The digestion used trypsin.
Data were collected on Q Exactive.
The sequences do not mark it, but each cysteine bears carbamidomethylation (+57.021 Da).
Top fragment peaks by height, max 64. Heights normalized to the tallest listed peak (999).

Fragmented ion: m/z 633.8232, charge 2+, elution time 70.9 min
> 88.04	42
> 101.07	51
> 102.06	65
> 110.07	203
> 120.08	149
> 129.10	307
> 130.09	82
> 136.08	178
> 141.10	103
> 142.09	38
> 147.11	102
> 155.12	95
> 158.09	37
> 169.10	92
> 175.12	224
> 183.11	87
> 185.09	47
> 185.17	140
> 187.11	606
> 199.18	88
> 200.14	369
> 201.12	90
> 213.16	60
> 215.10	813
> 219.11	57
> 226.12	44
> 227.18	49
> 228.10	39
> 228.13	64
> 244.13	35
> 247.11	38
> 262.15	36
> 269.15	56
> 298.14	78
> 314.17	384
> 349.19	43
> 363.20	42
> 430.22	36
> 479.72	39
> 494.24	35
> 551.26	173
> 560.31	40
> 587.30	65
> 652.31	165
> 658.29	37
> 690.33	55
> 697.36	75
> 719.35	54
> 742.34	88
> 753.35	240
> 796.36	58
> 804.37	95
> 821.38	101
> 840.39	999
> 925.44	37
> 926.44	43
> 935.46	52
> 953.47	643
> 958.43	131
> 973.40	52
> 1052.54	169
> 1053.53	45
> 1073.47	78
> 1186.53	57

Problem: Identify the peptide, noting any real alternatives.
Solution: DVVISTTGMTSR, probability 0.99

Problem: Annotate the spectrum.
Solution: 175.12 y1 | 262.15 y2 | 363.20 y3 | 494.24 y4 | 551.26 y5 | 652.31 y6 | 753.35 y7 | 840.39 y8 | 953.47 y9 | 1052.54 y10 | 215.10 b2 | 314.17 b3 | 158.09 y1-NH3 | 935.46 y9-H2O | 88.04 a1 | 187.11 a2 | 183.11 IS-H2O internal | 185.17 VI-CO internal | 201.12 IS internal | 213.16 VI internal

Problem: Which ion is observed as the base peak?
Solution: m/z 840.39: y8, the last 8 residues (STTGMTSR), charge 1+.

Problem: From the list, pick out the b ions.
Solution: b2 and b3.